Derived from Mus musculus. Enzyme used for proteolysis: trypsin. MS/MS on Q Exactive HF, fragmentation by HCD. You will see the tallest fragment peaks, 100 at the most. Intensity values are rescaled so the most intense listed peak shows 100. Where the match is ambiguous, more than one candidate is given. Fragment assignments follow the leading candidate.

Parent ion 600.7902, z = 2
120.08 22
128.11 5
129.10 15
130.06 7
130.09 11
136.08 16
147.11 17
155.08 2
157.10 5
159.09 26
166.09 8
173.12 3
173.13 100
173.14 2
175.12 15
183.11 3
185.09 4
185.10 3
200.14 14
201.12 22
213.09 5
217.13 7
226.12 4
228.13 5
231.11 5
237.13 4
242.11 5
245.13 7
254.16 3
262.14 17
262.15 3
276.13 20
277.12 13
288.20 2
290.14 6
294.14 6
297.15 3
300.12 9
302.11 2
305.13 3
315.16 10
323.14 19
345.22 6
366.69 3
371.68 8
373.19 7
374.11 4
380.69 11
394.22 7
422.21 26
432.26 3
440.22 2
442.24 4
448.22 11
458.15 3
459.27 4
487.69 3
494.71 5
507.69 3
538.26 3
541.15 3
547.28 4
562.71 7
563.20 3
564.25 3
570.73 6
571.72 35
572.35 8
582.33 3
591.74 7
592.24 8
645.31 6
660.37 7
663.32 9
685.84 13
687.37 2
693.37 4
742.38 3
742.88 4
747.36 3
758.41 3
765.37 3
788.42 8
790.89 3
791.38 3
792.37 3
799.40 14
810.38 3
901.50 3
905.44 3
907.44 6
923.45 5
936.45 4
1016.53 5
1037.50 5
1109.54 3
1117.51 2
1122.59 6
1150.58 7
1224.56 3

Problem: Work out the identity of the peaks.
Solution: 166.09 -> y1 +F, 294.14 -> y2 +Q, 538.26 -> y4 +PF, 323.14 -> b3 +GQH, 422.21 -> b4 +V, 663.32 -> b7 +PGS, 380.69 -> b8^2 +P, 907.44 -> b9 +F, 276.13 -> y2-H2O, 277.12 -> y2-NH3, 305.13 -> b3-H2O, 645.31 -> b7-H2O, 371.68 -> b8-H2O^2, 394.22 -> a4, 120.08 -> F immonium

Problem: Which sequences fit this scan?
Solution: GQHVPGSPFQF [0.99]

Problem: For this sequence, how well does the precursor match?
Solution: The computed m/z is 600.7935; the error is therefore -5.4 ppm.